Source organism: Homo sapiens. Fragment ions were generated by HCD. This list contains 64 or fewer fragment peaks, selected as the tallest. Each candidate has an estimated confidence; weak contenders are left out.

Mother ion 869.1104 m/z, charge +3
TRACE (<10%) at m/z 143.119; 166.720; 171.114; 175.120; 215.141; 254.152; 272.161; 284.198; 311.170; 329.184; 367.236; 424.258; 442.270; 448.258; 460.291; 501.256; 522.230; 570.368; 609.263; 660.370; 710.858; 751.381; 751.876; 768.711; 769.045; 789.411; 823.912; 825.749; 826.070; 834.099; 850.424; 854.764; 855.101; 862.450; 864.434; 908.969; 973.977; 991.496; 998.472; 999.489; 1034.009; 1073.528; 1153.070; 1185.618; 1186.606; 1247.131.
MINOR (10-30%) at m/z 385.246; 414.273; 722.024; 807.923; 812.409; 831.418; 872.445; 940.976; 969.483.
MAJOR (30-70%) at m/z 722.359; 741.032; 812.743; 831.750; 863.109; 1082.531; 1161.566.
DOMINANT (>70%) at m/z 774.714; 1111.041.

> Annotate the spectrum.
143.119 -> a2, 171.114 -> b2, 175.120 -> y1, 215.141 -> IT internal, 254.152 -> GIT-H2O internal, 272.161 -> GIT internal, 284.198 -> b3, 329.184 -> GITG internal, 367.236 -> b4-H2O, 385.246 -> b4, 414.273 -> a5, 424.258 -> b5-H2O, 442.270 -> b5, 460.291 -> y4, 660.370 -> y6, 710.858 -> b13 2+, 751.381 -> y13 2+, 751.876 -> y13 2+ isotope, 774.714 -> y21 3+, 789.411 -> y7, 807.923 -> y14 2+, 812.409 -> y22 3+, 812.743 -> y22 3+ isotope, 823.912 -> b15 2+, 831.418 -> y23 3+, 831.750 -> y23 3+ isotope, 850.424 -> b16-H2O 2+, 862.450 -> b9, 863.109 -> precursor-H2O 3+, 872.445 -> y15 2+, 908.969 -> b17 2+, 940.976 -> y16 2+, 969.483 -> y17 2+, 991.496 -> b10, 1034.009 -> y18 2+, 1073.528 -> b20 2+, 1082.531 -> y19 2+, 1111.041 -> y20 2+, 1161.566 -> y21 2+, 1185.618 -> y11

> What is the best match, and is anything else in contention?
LGITGPEGHELC[Carbamidomethyl]RPEAVEAEATLR
Certainty: very high